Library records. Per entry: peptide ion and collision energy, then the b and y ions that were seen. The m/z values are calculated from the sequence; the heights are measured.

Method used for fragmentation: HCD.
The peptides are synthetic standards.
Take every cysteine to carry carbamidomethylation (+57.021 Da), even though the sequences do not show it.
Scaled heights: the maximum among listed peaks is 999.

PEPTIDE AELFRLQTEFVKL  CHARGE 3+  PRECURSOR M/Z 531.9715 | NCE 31
132.102 30 y1
201.087 569 b2
260.197 340 y2
314.171 40 b3
359.265 50 y3
506.334 70 y4
567.338 80 y9++
635.376 30 y5
640.872 500 y10++
697.414 999 y11++
736.424 50 y6
761.935 160 y12++

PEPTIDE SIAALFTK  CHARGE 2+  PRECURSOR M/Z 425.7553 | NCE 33
147.113 100 y1
201.123 320 b2
248.160 450 y2
272.160 50 b3
343.198 20 b4
395.229 350 y3
508.313 170 y4
579.350 190 y5
650.387 999 y6

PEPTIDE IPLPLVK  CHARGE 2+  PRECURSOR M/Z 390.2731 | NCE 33
147.113 100 y1
211.144 539 b2
228.663 30 y4++
246.181 200 y2
324.228 40 b3
333.731 230 y6++
359.265 50 y3
421.281 120 b4
456.318 999 y4
569.402 160 y5
666.455 270 y6

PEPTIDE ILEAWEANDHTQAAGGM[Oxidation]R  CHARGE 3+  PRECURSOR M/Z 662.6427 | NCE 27
175.119 30 y1
227.175 569 b2
356.218 210 b3
379.176 10 y3
427.255 90 b4
436.197 80 y4
472.722 40 y9++
507.234 80 y5
530.235 30 y10++
578.271 100 y6
587.257 110 y11++
613.334 30 b5
622.775 350 y12++
687.297 480 y13++
706.330 70 y7
740.347 20 b13++
780.336 689 y14++
807.378 120 y8
813.414 60 b7
815.855 559 y15++
880.376 999 y16++
936.918 210 y17++
944.437 60 y9
1059.464 20 y10
1173.507 20 y11
1244.544 30 y12
1373.586 10 y13

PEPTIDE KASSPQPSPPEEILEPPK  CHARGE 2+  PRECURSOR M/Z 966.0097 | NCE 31
147.113 60 y1
244.166 180 y2
287.171 40 b3
341.218 999 y3
374.203 40 b4
470.261 40 y4
574.814 30 y10++
599.315 70 b6
618.299 50 b12++
674.841 30 b13++
783.400 80 b8
1106.548 30 b11
1148.620 100 y10
1332.705 180 y12
1348.674 30 b13
1461.758 60 b14
1557.816 70 y14
1590.801 260 b15

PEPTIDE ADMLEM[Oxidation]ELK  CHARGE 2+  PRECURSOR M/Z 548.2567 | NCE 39
147.113 734 y1
187.071 927 b2
260.197 999 y2
318.112 337 b3
389.239 373 y3
389.704 36 y6++
536.275 626 y4
665.317 999 y5
778.401 819 y6
909.442 169 y7
1024.469 48 y8

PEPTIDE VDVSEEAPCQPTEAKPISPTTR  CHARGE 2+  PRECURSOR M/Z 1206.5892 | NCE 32
175.119 70 y1
215.103 70 b2
276.167 30 y2
314.171 40 b3
377.214 20 y3
401.203 60 b4
474.267 280 y4
530.246 40 b5
561.299 240 y5
659.288 100 b6
730.325 110 b7
771.436 999 y7
841.930 300 y15++
877.449 110 y16++
899.531 160 y8
941.970 30 y17++
970.568 210 y9
1050.007 20 y19++
1099.611 60 y10
1115.467 40 b10
1200.658 40 y11
1297.711 539 y12
1425.770 50 y13
1585.800 30 y14
1682.853 280 y15
1753.890 30 y16
1938.911 20 b18